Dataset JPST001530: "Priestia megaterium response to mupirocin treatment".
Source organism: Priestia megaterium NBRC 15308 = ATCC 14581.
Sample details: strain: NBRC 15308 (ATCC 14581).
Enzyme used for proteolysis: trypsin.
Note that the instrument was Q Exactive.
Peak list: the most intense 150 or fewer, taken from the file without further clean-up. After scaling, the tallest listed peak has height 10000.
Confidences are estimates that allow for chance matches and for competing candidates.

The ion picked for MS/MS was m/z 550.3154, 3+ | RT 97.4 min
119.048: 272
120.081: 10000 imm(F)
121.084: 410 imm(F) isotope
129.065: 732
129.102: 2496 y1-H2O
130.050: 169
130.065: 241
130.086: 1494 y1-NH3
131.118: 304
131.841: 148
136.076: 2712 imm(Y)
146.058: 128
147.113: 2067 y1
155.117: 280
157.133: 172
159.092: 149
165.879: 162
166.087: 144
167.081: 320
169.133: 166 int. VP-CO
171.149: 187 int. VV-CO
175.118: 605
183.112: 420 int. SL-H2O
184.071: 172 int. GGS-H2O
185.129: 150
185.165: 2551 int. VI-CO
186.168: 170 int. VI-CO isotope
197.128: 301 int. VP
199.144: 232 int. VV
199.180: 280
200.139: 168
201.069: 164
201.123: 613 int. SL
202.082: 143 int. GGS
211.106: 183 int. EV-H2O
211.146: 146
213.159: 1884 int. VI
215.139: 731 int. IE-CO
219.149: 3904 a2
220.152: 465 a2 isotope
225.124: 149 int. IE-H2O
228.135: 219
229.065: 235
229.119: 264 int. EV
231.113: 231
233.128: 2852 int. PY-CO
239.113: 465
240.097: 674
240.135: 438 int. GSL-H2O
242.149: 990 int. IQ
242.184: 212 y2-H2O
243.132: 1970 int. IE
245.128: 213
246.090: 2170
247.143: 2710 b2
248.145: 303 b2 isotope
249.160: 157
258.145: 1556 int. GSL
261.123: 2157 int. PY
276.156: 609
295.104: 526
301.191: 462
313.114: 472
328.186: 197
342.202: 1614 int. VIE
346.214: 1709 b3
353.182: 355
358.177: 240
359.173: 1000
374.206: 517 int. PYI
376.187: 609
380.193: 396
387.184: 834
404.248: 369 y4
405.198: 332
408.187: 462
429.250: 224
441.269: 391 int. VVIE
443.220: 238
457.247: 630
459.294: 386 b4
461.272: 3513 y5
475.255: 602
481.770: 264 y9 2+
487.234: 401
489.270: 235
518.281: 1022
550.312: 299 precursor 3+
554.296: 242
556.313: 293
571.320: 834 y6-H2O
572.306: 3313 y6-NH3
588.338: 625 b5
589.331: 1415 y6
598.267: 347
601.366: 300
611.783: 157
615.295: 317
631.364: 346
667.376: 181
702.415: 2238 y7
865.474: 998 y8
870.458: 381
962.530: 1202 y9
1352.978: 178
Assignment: FVVIEVPYIQGGSLK [confident]
PTMs: none | Elemental formula: C79H125N17O21 | Calculated mass: 1647.9236 Da | Precursor error: +0.5 ppm | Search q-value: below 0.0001 | Source protein: Sigma-54 interaction domain protein (BG04_4476, A0A0B6APH4) | Location: 196-210 | Organism: Priestia megaterium | Precursor neutral mass: 1647.924 Da | Order not fixed by the main ion series: F1-V2, G12-L14
Further peaks fit a co-eluting peptide: MNIQQFQQLLEEK, charge 3, m/z 550.28; its peaks: b2 246.09, y2 276.16, b3 359.17, y3 405.20, b4 487.23, y4 518.28, b5 615.30, y5 631.36